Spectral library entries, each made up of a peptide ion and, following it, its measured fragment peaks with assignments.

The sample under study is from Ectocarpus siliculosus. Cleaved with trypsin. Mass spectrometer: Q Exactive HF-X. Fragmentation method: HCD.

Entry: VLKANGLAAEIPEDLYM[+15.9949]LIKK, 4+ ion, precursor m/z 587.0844
173.093  8
173.129  7
175.119  8
183.150  12
185.165  13 (a2)
197.129  7
199.108  11
201.088  21
201.124  9
202.107  55
211.144  7
213.159  7 (b2)
215.140  14
216.124  13
227.103  9
231.098  9
245.150  8
250.116  6
257.125  6
272.124  35 (int. AAE)
275.208  10 (y2)
284.186  14
284.683  23
302.275  15
324.218  7
326.217  8
334.727  31
342.131  17 (int. PED)
367.261  7
371.206  9
384.735  11
426.273  6
456.294  8
469.242  12
484.289  13 (b10 2+)
485.288  14
526.328  7 (b5)
555.328  7
567.360  9
583.356  20 (b6)
601.343  23 (y10-CH4SO 2+)
624.839  6 (y10-NH3 2+)
633.343  100 (y10 2+)
685.381  7
689.888  13 (y11 2+)
696.434  12 (b7)
697.452  7
701.883  7
702.389  7 (b14-H2O 2+)
754.404  7 (y12 2+)
755.405  8
767.469  11 (b8)
775.417  26
811.472  11 (y6)
831.957  8
832.463  13
946.495  7
967.555  8 (b10)
968.561  9 (b10 M+1)
991.474  8
1039.576  14 (y8)
1168.620  9 (y9)
1201.676  18 (y10-CH4SO)
1265.680  48 (y10)
ID confidence: 99%

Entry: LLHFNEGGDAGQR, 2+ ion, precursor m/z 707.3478
102.055  7 (Imm-E)
110.072  61 (Imm-H)
120.081  47 (Imm-F)
129.103  36
130.086  10
131.082  18
136.076  11
138.066  7
141.102  12
143.082  8
147.113  20
159.077  18
169.097  12
171.076  9
175.119  39 (y1)
178.054  6
199.180  16 (a2)
210.025  43
215.783  14
219.150  67
226.118  5
229.083  7
233.165  8
247.145  28
251.150  7 (int. LH)
257.140  10 (int. HF-CO)
276.166  14
285.135  21 (int. HF)
300.120  11
346.225  6 (b3-H2O)
364.235  53 (b3)
389.249  9
431.238  34 (y4)
511.305  5 (b4)
517.309  8
574.765  6
583.776  9
585.256  6 (y11-H2O 2+)
585.752  11 (y11-NH3 2+)
594.263  100 (y11 2+)
633.296  7
643.801  8
646.351  6
650.803  12 (y12 2+)
656.293  6
660.310  19 (y7)
698.833  10 (prec-NH3 2+)
754.386  6 (b6)
789.344  12 (y8)
793.391  14 (b7-H2O)
840.425  6
857.452  6
903.394  42 (y9)
921.446  6
983.460  6 (b9)
1015.511  7
1050.459  50 (y10)
1079.505  6
1102.555  23
1103.531  11
1148.533  5
1152.542  5
1166.543  24
1187.516  14 (y11)
ID confidence: 99%

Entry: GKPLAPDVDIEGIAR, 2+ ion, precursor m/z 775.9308
120.081  5
120.502  5
129.103  28
133.043  4
136.076  7
147.059  9
147.113  4
169.097  4 (b2-NH3)
171.113  4
175.119  7 (y1)
183.150  28
186.124  14 (b2)
211.144  37
240.134  4
253.178  6
254.162  7
257.161  6
258.091  4
266.150  4 (b3-NH3)
272.172  5
282.182  48 (int. PLA)
369.188  18
379.234  5 (b4-NH3)
404.198  8
411.697  3
416.259  7 (y4)
438.273  5
450.273  8 (b5-NH3)
460.221  26
463.211  4
467.298  16 (b5)
516.256  9
542.786  11 (y10 2+)
545.310  4 (y5)
562.266  9
578.305  13 (y11 2+)
585.281  5
658.389  10 (y6)
670.354  4
676.286  10
683.373  35 (y13 2+)
690.302  8
725.333  5
747.338  8
757.382  4
758.365  10
761.379  5
773.425  7
789.372  8
800.403  7
810.926  4
822.383  11
872.488  9 (y8)
873.395  4
890.419  7
901.413  4
918.416  25
919.428  58
987.515  5 (y9)
1069.575  6
1084.565  100 (y10)
1155.603  29 (y11)
1268.685  9 (y12)
1365.741  13 (y13)
ID confidence: 99%